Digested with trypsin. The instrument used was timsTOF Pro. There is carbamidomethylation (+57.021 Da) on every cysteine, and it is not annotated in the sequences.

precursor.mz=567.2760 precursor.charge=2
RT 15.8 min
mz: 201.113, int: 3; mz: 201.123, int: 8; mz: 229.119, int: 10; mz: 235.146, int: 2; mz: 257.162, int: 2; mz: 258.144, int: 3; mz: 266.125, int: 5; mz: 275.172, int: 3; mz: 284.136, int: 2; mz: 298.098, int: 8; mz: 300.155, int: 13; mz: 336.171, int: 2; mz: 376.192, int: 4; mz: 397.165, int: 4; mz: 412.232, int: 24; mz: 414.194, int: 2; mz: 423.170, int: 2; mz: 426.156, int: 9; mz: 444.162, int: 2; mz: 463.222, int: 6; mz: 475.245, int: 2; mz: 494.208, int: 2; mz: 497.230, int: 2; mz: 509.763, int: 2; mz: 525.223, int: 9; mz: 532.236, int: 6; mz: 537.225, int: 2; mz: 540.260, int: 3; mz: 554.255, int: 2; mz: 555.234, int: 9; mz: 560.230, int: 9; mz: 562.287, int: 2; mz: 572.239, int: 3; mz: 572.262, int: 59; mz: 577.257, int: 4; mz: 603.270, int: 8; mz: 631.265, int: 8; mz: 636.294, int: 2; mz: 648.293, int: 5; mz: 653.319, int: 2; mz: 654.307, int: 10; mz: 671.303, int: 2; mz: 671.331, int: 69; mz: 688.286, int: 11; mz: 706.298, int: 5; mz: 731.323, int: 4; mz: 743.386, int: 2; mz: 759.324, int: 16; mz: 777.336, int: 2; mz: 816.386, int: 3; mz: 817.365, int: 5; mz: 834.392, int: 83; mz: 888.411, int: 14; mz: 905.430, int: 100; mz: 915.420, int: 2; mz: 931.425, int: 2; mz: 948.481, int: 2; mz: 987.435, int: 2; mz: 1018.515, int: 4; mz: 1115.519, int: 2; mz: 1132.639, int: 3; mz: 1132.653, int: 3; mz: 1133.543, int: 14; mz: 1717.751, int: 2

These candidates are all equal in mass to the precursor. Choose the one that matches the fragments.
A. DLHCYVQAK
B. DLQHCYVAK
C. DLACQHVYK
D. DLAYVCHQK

Candidate D: DLAYVCHQK.

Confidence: high, 99%
Interpreted peaks: a2 (201.12); b2 (229.12); y2-H2O (257.16); y2-NH3 (258.14); HQ internal (266.13); y2 (275.17); CH internal (298.10); b3 (300.16); y5++ (336.17); VCH internal (397.17); y3 (412.23); YVC internal (423.17); CHQ internal (426.16); b4 (463.22); AYVC internal (494.21); y8++ (509.76); VCHQ internal (525.22); y4-H2O (554.26); y4-NH3 (555.23); YVCH internal (560.23); b5 (562.29); y4 (572.26); y5-NH3 (654.31); y5 (671.33); y6-NH3 (817.37); y6 (834.39); y7-NH3 (888.41); y7 (905.43); b8 (987.44); y8 (1018.52); precursor (1133.54)